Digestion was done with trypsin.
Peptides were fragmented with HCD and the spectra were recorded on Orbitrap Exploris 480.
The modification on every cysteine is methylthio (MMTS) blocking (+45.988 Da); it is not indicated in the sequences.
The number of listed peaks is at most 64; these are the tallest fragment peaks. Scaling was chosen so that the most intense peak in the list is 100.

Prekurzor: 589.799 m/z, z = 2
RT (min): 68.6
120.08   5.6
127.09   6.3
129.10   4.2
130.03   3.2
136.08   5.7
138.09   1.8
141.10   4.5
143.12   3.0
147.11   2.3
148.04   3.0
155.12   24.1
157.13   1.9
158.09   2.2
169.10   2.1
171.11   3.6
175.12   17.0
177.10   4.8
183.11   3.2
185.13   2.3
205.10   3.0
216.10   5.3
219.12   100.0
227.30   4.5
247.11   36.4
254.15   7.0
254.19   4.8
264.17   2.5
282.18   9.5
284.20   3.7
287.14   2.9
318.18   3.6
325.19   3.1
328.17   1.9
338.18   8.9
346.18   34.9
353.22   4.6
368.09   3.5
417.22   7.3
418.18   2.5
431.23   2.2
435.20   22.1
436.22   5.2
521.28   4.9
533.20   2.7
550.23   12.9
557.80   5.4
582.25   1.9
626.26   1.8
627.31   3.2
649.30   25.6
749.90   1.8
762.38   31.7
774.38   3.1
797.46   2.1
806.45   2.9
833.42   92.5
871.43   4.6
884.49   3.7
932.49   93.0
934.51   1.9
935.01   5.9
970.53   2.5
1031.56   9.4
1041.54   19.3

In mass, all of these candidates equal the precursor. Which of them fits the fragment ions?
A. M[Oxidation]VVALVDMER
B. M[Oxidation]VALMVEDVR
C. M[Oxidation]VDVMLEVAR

A

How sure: confident
Assigned peaks: 175.12: y1, 435.20: y3, 550.23: y4, 649.30: y5, 762.38: y6, 833.42: y7, 932.49: y8, 1031.56: y9, 247.11: b2, 346.18: b3, 417.22: b4, 158.09: y1-NH3, 287.14: y2-NH3, 418.18: y3-NH3, 533.20: y4-NH3, 183.11: b2-CH4SO, 282.18: b3-CH4SO, 328.17: b3-H2O, 353.22: b4-CH4SO, 219.12: a2, 318.18: a3, 557.80: precursor-CH4SO^2+, 143.12: int VA-CO, 157.13: int AL-CO, 171.11: int VA, 185.13: int AL, 284.20: int VAL